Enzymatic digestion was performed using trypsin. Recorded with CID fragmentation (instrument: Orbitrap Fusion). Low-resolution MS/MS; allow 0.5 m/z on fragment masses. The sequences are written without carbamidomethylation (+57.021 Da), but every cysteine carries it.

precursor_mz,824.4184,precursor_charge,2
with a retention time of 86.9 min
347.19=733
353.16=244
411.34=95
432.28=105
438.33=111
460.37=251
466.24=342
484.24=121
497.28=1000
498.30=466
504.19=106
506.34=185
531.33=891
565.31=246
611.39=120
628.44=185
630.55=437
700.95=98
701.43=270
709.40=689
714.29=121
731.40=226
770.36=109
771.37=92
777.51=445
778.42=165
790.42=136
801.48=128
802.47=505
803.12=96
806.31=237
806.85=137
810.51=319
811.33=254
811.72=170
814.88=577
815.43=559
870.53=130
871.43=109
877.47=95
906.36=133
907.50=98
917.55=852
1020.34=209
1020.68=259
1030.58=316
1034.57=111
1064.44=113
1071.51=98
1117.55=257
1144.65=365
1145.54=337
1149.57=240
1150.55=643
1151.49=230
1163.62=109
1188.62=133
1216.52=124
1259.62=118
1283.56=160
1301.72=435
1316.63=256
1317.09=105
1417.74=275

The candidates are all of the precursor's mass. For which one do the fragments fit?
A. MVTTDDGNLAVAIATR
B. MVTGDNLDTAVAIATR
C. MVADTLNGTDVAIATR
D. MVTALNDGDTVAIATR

Chosen: B (MVTGDNLDTAVAIATR). The b and y ions that match come to 12 for A, 18 for B, 10 for C and 13 for D.

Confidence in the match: 0.99
Fragment annotation: 347.19 is y3 | 460.37 is y4 | 531.33 is y5 | 701.43 is y7 | 802.47 is y8 | 917.55 is y9 | 1030.58 is y10 | 1144.65 is y11 | 1259.62 is y12 | 1316.63 is y13 | 1417.74 is y14 | 709.40 is y14^2 | 504.19 is b5 | 731.40 is b7 | 1117.55 is b11 | 1188.62 is b12 | 1301.72 is b13 | 714.29 is b7-17 | 1283.56 is b13-18 | 630.55 is y6 or y12^2 | 815.43 is precursor-18^2